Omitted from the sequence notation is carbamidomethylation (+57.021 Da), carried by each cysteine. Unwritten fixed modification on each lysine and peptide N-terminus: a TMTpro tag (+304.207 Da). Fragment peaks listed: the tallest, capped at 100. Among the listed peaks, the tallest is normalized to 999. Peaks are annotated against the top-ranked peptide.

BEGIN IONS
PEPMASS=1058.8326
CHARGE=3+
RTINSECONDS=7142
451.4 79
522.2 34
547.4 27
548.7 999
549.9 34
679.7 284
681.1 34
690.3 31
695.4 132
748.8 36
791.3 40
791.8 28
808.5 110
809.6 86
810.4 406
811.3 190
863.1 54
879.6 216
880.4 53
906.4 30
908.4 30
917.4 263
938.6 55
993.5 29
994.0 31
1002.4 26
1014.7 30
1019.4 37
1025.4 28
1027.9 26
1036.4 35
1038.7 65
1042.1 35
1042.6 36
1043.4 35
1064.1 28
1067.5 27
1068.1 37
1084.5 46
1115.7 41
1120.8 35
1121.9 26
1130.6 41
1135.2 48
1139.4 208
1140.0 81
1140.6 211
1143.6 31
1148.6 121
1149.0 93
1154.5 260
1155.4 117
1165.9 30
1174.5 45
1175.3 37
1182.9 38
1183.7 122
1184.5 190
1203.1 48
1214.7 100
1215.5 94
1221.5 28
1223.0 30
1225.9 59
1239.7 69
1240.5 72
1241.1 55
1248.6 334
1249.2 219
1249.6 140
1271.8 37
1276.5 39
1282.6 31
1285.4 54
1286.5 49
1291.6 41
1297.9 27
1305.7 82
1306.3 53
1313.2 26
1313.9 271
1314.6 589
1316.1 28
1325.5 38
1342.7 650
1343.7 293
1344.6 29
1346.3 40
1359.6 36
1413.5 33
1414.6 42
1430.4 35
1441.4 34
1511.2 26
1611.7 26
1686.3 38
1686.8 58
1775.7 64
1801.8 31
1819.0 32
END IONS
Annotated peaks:
451.4,y1
548.7,y2
679.7,y3
808.5,y4
879.6,y5
1042.6,y6
1143.6,y7
1271.8,y8
917.4,y13++
695.4,b3
810.4,b4
1067.5,b6
1214.7,b7
1342.7,b8
1611.7,b11
1148.6,b16++
1248.6,b18++
1313.9,b19++
1140.0,b16-H2O++ or b16-NH3++
549.9,y2 M+1
1215.5,b7 M+1
1343.7,b8 M+1
Suggested sequence: FGWDPCFQPDGYEQTYAEMPK (0.99)
Mods: only the fixed ones; Molecular formula: C133[13C]14H206N28[15N]4O42S2; Error: -0.0 ppm; Intensity explained: 48%; Bond coverage: 14 of 20; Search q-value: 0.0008; Peptide ends: one end was not made by the enzyme

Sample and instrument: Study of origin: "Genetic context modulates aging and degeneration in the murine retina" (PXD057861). The analysed material came from Mus musculus. Recorded for this sample: material: retina; mixed conditions: nine mouse strains at 4, 12 and 18 months, both sexes, plus pooled carrier channel. The peptides come from proteins digested with trypsin. Fragmentation was carried out by CID, with Orbitrap Eclipse as the instrument. Fragment tolerance: 0.5 m/z.